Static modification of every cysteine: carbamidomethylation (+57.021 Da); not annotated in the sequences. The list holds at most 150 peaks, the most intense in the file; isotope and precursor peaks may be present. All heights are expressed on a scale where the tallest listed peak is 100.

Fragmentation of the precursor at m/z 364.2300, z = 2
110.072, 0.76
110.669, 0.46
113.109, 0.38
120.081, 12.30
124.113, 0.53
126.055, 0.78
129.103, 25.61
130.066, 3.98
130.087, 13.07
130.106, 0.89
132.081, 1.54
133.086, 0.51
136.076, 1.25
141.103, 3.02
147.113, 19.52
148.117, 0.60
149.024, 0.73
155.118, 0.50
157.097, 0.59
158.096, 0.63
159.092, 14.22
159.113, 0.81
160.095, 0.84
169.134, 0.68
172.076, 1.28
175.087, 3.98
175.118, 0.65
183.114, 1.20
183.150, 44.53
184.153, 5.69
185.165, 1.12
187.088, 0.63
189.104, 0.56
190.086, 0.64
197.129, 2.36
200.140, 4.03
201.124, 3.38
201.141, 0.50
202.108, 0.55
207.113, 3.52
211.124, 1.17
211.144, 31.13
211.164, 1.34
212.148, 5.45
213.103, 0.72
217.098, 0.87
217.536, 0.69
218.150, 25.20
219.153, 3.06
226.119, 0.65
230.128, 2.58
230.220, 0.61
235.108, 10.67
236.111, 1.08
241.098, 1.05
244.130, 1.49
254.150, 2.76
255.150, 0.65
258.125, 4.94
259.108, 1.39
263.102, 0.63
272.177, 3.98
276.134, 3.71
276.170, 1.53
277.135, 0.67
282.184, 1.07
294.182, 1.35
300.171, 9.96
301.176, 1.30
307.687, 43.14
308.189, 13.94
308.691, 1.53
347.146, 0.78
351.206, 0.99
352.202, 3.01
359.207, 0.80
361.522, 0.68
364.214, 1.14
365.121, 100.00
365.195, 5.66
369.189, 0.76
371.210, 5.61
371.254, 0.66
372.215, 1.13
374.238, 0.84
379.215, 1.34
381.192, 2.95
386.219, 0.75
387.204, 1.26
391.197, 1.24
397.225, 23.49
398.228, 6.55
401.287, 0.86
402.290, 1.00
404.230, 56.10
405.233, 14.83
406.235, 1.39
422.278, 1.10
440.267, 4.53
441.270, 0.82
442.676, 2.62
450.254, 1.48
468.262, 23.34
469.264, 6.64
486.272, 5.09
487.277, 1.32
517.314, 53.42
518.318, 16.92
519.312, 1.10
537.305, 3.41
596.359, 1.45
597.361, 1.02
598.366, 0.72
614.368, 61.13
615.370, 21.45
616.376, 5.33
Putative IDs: {"LPLWAK": 0.99}
PTMs: none
Molecular formula: C37H58N8O7
Calculated mass: 726.4428 Da
Explained intensity: 72%
Protein's organism: Homo sapiens
Neutral mass: 726.445 Da
Residues the ladder does not order: none
Annotated peaks: 147.113: y1, 218.150: y2, 404.230: y3, 517.314: y4, 614.368: y5, 307.687: y5^2, 211.144: b2, 129.103: y1-H2O, 130.087: y1-NH3, 200.140: y2-H2O, 201.124: y2-NH3, 386.219: y3-H2O, 387.204: y3-NH3, 183.150: a2, 230.128: int(WA-CO), 258.125: int(WA), 272.177: int(LW-CO), 300.171: int(LW), 371.210: int(LWA), 397.225: int(PLW), 468.262: int(PLWA), 159.092: imm(W), 130.106: y1-H2O M+1, 148.117: y1 M+1, 160.095: imm(W) M+1, 184.153: a2 M+1, 212.148: b2 M+1, 219.153: y2 M+1, 301.176: int(LW) M+1, 308.189: y5^2 M+1, 308.691: y5^2 M+2, 372.215: int(LWA) M+1, 398.228: int(PLW) M+1, 405.233: y3 M+1, 406.235: y3 M+2, 469.264: int(PLWA) M+1, 518.318: y4 M+1, 615.370: y5 M+1, 616.376: y5 M+2

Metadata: In terms of species, the sample is from Homo sapiens. Cleaved with trypsin. Frag. method: HCD.